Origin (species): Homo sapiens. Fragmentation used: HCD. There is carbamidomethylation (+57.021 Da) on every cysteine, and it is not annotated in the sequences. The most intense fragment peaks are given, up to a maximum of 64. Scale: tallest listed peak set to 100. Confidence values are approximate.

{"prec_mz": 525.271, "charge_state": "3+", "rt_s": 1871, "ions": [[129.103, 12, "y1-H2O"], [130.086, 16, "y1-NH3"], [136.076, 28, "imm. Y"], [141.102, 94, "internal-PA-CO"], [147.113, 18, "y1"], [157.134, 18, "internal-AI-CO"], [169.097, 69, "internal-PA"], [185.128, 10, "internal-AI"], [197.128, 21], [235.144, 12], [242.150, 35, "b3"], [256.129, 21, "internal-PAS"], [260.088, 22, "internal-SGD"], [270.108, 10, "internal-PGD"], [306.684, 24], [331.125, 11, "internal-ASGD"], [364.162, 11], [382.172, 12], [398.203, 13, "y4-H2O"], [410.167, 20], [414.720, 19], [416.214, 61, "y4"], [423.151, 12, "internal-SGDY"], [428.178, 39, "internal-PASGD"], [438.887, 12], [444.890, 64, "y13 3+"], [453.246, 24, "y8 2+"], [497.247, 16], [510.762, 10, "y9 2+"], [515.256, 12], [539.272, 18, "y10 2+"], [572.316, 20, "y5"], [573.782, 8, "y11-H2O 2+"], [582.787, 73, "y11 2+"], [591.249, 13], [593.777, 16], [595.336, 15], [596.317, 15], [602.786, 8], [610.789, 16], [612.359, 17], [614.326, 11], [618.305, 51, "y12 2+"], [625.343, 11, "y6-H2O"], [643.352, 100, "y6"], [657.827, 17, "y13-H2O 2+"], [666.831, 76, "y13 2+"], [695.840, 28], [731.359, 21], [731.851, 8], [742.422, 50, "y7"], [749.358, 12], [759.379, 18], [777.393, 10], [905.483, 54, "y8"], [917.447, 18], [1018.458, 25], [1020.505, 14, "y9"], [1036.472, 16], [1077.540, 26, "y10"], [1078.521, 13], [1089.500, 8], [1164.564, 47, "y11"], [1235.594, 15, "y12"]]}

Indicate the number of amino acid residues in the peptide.
A total of 16 residues.

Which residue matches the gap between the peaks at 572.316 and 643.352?
The distance between the peaks is 71.036, which fits the residue mass of alanine (A), 71.037.

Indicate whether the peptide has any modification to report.
No, none to report.

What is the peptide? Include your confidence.
GAIPASGDYVARPGDK (very high)